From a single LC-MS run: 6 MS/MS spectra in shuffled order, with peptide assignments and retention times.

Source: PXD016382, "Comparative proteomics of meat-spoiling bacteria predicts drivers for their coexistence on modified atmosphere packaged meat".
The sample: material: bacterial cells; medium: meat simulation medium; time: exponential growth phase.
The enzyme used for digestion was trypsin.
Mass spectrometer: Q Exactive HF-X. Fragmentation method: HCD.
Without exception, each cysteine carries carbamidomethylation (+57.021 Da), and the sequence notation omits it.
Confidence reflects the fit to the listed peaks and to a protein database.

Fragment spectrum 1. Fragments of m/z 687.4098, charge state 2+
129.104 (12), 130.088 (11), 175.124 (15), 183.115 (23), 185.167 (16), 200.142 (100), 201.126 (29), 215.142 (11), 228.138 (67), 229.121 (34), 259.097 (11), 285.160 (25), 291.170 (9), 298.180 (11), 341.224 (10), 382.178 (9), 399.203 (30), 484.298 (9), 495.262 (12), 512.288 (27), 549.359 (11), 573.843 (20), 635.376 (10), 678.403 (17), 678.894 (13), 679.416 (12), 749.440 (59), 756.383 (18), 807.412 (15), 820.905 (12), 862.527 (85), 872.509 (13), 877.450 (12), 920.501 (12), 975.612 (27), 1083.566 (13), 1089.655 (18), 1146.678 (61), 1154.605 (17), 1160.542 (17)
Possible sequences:
- NLGNIIAEVFKR | 99%
Annotation:
| m/z | ion |
|---|---|
| 175.12 | y1 |
| 200.14 | a2 |
| 201.13 | int EV-28 |
| 228.14 | b2 |
| 229.12 | int EV |
| 285.16 | b3 |
| 341.22 | int NII |
| 382.18 | b4-17 |
| 399.20 | b4 |
| 484.30 | a5 |
| 495.26 | b5-17 |
| 512.29 | b5 |
| 549.36 | y4 |
| 573.84 | y10(2+) |
| 678.40 | y5 |
| 678.89 | parent-17(2+) |
| 749.44 | y6 |
| 862.53 | y7 |
| 975.61 | y8 |
| 1089.66 | y9 |
| 1146.68 | y10 |
Retention time: 60.7 min

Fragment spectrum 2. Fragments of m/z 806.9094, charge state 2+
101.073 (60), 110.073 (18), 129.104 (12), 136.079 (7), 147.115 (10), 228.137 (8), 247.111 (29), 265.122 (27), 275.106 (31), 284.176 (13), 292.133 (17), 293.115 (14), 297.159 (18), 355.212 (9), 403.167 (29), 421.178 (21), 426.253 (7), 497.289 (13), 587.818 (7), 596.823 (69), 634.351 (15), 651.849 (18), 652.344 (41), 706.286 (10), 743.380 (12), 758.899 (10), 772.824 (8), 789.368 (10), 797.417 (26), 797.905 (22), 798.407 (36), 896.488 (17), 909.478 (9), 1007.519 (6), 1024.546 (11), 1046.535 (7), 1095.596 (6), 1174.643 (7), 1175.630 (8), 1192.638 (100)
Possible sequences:
- EYQPAQVYHAAAHK | 99%
Annotation:
| m/z | ion |
|---|---|
| 101.07 | immonium Q |
| 110.07 | immonium H |
| 129.10 | y1-18 |
| 136.08 | immonium Y |
| 147.12 | y1 |
| 228.14 | int QV |
| 265.12 | a2 |
| 275.11 | b2-18 |
| 284.18 | y2 |
| 292.13 | int YQ |
| 293.12 | b2 |
| 297.16 | int QPA |
| 355.21 | y3 |
| 403.17 | b3-18 |
| 421.18 | b3 |
| 426.25 | y4 |
| 497.29 | y5 |
| 596.82 | y11(2+) |
| 634.35 | y6 |
| 652.34 | y12-17(2+) |
| 797.42 | y7 |
| 797.91 | parent-18(2+) |
| 798.41 | parent-18(2+) 13C |
| 896.49 | y8 |
| 1007.52 | y9-17 |
| 1024.55 | y9 |
| 1095.60 | y10 |
| 1192.64 | y11 |
Retention time: 30.7 min

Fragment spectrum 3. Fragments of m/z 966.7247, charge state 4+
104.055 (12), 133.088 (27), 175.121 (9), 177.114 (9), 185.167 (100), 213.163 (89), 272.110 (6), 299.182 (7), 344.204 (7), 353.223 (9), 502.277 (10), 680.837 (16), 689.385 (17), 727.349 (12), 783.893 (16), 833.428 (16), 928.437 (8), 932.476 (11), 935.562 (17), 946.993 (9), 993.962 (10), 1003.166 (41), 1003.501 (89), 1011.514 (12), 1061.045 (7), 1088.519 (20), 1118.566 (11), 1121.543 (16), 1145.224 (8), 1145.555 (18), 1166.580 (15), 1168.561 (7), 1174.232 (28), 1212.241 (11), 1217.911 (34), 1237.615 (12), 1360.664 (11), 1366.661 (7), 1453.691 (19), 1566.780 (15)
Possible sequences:
- VLMSAVANAEHNYDLDVENLVISEAYANEGPTMKR | 90%
Annotation:
| m/z | ion |
|---|---|
| 104.06 | immonium M |
| 175.12 | y1 |
| 185.17 | a2 |
| 213.16 | b2 |
| 344.20 | b3 |
| 502.28 | b5 |
| 689.39 | y6 |
| 727.35 | y13(2+) |
| 783.89 | y14(2+) |
| 833.43 | y15(2+) |
| 932.48 | y8 |
| 946.99 | y17(2+) |
| 1003.50 | y9 |
| 1011.51 | y18(2+) |
| 1061.05 | y19(2+) |
| 1088.52 | y29(3+) |
| 1118.57 | y20(2+) |
| 1121.54 | y30(3+) |
| 1145.22 | y31(3+) |
| 1145.56 | y31(3+) 13C |
| 1166.58 | y10 |
| 1174.23 | y32(3+) |
| 1217.91 | y33(3+) |
| 1237.62 | b12 |
| 1366.66 | y12 |
| 1453.69 | y13 |
| 1566.78 | y14 |
Retention time: 59.6 min

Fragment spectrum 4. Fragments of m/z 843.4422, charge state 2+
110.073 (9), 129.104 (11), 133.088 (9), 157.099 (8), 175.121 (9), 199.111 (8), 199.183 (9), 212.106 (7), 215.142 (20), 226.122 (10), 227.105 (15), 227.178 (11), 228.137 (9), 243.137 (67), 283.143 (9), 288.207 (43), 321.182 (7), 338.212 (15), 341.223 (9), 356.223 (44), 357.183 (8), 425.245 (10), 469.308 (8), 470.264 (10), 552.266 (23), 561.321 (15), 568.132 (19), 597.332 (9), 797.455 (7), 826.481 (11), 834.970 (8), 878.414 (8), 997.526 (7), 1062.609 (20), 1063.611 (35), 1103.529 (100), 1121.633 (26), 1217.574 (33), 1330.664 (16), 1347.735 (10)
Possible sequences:
- ELILNPQNTEMDIR | 99%
Annotation:
| m/z | ion |
|---|---|
| 175.12 | y1 |
| 212.11 | int NP |
| 215.14 | a2 |
| 226.12 | int PQ |
| 228.14 | int LN |
| 243.14 | b2 |
| 288.21 | y2 |
| 338.21 | b3-18 |
| 341.22 | int ILN |
| 356.22 | b3 |
| 469.31 | b4 |
| 552.27 | y9(2+) |
| 878.41 | y7 |
| 1103.53 | y9 |
| 1217.57 | y10 |
| 1330.66 | y11 |
Apparently also in the isolation window: ILHTLTNM[Oxidation]GPSPEPNLTVLYSSK (3+, m/z 843.45): b2 227.18, y3 321.18, y5 597.33, y7 797.46, b9 997.53, y10 1121.63, y12 1347.74
Retention time: 51.2 min

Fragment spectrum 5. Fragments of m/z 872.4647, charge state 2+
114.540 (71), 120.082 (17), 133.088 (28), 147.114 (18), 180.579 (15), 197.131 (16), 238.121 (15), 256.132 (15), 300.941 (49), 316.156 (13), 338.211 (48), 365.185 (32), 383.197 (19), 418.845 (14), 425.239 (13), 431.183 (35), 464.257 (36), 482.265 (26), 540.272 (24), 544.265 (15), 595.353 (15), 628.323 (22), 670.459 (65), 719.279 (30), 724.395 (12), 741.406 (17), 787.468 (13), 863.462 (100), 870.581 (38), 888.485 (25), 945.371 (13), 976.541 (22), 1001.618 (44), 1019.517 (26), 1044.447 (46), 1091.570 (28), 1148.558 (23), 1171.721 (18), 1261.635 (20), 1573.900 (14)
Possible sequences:
- [Gln->pyro-Glu]-QLLSDLDIPIYDEVK | 99%
Annotation:
| m/z | ion |
|---|---|
| 147.11 | y1 |
| 197.13 | a2 |
| 316.16 | int LSD |
| 338.21 | b3 |
| 425.24 | b4 |
| 431.18 | int SDLD |
| 540.27 | b5 |
| 863.46 | y7 |
| 976.54 | y8 |
| 1091.57 | y9 |
Retention time: 68.9 min

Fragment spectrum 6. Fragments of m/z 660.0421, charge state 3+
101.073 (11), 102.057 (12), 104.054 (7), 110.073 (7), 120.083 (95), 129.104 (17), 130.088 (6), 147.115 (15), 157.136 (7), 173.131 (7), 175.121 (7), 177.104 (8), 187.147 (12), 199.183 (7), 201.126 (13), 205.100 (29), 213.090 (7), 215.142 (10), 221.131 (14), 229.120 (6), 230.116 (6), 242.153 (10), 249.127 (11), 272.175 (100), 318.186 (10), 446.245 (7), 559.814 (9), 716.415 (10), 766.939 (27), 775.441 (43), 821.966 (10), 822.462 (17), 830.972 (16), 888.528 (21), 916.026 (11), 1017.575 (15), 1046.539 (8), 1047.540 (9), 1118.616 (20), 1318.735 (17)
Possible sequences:
- FGLQTISLTELGENSLKK | 99%
Annotation:
| m/z | ion |
|---|---|
| 101.07 | immonium Q |
| 102.06 | immonium E |
| 120.08 | immonium F |
| 129.10 | y1-18 |
| 130.09 | y1-17 |
| 147.12 | y1 |
| 173.13 | int IS-28 |
| 177.10 | a2 |
| 187.15 | int TI-28 |
| 201.13 | int IS |
| 205.10 | b2 |
| 215.14 | int TI |
| 230.12 | int QT |
| 242.15 | int LQ |
| 318.19 | b3 |
| 446.25 | b4 |
| 559.81 | y10(2+) |
| 716.42 | y13(2+) |
| 766.94 | y14(2+) |
| 775.44 | y7 |
| 821.97 | y15-18(2+) |
| 822.46 | y15-17(2+) |
| 830.97 | y15(2+) |
| 888.53 | y8 |
| 916.03 | y17(2+) |
| 1017.58 | y9 |
| 1118.62 | y10 |
| 1318.74 | y12 |
Retention time: 55.8 min